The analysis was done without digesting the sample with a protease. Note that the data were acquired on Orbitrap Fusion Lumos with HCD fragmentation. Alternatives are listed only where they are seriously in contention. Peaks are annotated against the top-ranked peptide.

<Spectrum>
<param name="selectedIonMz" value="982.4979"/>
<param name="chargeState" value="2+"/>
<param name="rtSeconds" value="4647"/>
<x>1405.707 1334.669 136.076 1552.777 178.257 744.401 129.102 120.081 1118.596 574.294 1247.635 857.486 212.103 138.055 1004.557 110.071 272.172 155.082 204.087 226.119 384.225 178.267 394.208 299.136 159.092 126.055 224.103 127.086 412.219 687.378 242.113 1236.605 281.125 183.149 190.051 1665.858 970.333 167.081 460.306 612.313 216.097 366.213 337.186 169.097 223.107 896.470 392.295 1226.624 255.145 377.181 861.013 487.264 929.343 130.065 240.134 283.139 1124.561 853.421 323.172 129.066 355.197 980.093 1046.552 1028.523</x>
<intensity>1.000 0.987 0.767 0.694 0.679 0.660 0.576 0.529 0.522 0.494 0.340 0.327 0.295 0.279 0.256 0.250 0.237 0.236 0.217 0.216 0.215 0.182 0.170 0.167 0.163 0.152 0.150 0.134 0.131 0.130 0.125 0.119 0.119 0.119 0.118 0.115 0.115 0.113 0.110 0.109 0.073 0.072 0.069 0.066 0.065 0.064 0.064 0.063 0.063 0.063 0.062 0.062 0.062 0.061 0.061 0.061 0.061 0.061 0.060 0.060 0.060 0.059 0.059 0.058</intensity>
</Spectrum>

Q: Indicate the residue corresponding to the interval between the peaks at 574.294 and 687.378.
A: Between the peaks lies a gap of 113.084, matching leucine or isoleucine (L/I), for which the residue mass is 113.084.

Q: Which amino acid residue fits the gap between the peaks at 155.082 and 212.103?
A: Gap: 57.021 | Match: glycine (G) | Residue mass: 57.021

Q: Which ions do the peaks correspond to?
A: 1405.71 (y13), 1334.67 (y12), 1552.78 (y14), 744.40 (y7), 120.08 (F immonium), 1118.60 (y10), 574.29 (y5), 1247.64 (y11), 857.49 (y8), 212.10 (b3), 1004.56 (y9), 272.17 (y2), 155.08 (b2), 226.12 (internal QP), 384.23 (a5), 394.21 (b5-H2O), 299.14 (b4), 224.10 (internal PGS-H2O), 127.09 (a2), 412.22 (b5), 687.38 (y6), 242.11 (internal PGS), 281.13 (b4-H2O), 1665.86 (y15), 612.31 (b7-H2O), 216.10 (internal SQ), 255.15 (y2-NH3), 487.26 (y4), 355.20 (internal PGSL)

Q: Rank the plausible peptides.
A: GPGSLFASENFLGISSQPR - 99%